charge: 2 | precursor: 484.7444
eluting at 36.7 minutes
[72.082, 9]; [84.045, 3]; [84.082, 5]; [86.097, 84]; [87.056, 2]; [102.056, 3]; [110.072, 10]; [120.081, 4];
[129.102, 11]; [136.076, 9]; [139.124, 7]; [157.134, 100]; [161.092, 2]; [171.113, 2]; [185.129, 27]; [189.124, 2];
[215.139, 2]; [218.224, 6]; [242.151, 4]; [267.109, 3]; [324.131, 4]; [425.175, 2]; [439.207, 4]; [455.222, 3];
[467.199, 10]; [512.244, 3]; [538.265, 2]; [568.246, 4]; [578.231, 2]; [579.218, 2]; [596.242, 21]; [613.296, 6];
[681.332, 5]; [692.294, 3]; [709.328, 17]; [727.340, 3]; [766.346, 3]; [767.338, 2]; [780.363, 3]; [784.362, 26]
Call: ALGNTGHEIG
Posterior probability: 99%
Alternative assignments: none close
Modified residues: none
Calculated monoisotopic mass: 967.4723 Da
Share of listed intensity explained: 73%
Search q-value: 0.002
Taxon: Homo sapiens
Measured neutral mass: 967.474 Da
Order not fixed by the main ion series: A1-L2, H7-E8, I9-G10
Assignments: 189.12 [y2 +IG] | 455.22 [y4 +HE] | 512.24 [y5 +G] | 613.30 [y6 +T] | 727.34 [y7 +N] | 784.36 [y8 +G] | 185.13 [b2 +AL] | 242.15 [b3 +G] | 780.36 [b8] | 171.11 [y2-H2O] | 709.33 [y7-H2O] | 766.35 [y8-H2O] | 767.34 [y8-NH3] | 157.13 [a2] | 267.11 [internal HE] | 324.13 [internal GHE] | 84.05 [imm. E-H2O] | 86.10 [imm. L/I] | 87.06 [imm. N] | 102.06 [imm. E] | 110.07 [imm. H]

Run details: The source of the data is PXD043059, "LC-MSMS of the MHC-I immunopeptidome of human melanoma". Taxon: Homo sapiens. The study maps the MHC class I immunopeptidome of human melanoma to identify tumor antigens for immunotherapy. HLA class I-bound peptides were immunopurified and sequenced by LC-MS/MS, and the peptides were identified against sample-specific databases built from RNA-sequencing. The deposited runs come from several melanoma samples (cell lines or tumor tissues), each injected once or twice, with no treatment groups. Experimental condition: extract: MHC class I immunoprecipitated peptides. Take into account that no protease digestion was applied to these peptides. Tandem mass spectra were obtained on orbitrap.